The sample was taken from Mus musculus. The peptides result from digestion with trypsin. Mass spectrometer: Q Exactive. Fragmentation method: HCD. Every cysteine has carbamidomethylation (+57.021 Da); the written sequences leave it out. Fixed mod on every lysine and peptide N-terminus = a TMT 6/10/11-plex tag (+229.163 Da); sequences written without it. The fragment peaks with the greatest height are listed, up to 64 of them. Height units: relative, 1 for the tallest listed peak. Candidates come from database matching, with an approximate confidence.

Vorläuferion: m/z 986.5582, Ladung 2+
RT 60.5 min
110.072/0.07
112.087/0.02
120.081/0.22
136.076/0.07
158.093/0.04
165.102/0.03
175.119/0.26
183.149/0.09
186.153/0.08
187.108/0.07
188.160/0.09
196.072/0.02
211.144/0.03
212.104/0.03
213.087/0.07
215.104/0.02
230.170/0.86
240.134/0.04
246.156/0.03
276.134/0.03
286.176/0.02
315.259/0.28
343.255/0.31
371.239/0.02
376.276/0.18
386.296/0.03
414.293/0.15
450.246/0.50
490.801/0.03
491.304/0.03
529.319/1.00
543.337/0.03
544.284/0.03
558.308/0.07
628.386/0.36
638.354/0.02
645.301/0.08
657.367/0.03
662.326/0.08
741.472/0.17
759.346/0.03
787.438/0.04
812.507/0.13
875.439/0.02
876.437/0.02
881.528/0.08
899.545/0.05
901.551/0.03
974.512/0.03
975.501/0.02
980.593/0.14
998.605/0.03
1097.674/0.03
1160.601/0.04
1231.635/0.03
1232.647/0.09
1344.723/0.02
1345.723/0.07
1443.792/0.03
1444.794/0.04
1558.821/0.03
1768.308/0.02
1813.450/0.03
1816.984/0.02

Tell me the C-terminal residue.
Arginine (R).

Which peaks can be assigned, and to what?
529.319 b3
230.170 tag ion
450.246 y3
628.386 b4
343.255 b1
315.259 a1
175.119 y1
120.081 immonium F
741.472 b5
414.293 b2
980.593 b8-H2O
812.507 b6
881.528 b7-H2O
645.301 y5-NH3
662.326 y5
213.087 int(PD)
187.108 int(SV)
899.545 b7
1444.794 y13 iso1
158.093 y1-NH3
1160.601 y10
998.605 b8
1558.821 y14
1231.635 y11
974.512 y8
1443.792 y13
1097.674 b9
276.134 int(FQ)
759.346 y6-NH3
386.296 a2
212.104 int(NP)
1344.723 y12
876.437 y7 iso1
875.439 y7
286.176 int(SVV)
112.087 immonium R-NH3
215.104 int(DV)

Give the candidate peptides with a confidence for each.
LADVLASVVVNPDFQR
ID confidence: 0.99